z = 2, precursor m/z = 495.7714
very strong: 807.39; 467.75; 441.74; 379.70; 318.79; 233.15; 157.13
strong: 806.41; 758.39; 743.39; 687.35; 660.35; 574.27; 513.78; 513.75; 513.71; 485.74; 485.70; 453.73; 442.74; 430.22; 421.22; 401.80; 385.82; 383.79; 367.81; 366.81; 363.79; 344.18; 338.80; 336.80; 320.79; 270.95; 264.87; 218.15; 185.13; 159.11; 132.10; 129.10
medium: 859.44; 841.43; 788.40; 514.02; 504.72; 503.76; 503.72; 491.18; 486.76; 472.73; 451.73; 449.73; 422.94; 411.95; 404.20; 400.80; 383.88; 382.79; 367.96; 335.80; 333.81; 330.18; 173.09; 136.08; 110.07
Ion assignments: y1 = 132.10, y2 = 233.15, y7 = 806.41, b2 = 185.13, b5 = 574.27, b6 = 687.35, b6++ = 344.18, b7 = 758.39, b7++ = 379.70, b8 = 859.44, b8++ = 430.22, y7-H2O = 788.40, b8-H2O = 841.43, b8-H2O++ = 421.22, a2 = 157.13, parent-H2O++ = 486.76, imm(H) = 110.07
Hits:
* ALHDHLATI | confident, 99%
Modified residues: none; Elemental formula: C44H71N13O13; Error: -1.2 ppm; Intensity explained: 32%; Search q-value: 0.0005; Source protein: Guanylate cyclase soluble subunit beta-1 (GUCY1B1, Q02153); Position in protein: 103-111; Taxon: Homo sapiens; Precursor neutral mass: 989.528 Da; Order not fixed by the main ion series: A1-L2, H3-H5

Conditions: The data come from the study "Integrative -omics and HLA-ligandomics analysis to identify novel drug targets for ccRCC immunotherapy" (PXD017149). Taxonomy: Homo sapiens. Experimental condition: material: tumor tissue; clinical group: clear cell renal cell carcinoma; extract: HLA class I peptides (W6/32 immunoprecipitation). Digestion: none; peptides measured without protease treatment. These are HCD spectra acquired on LTQ Orbitrap.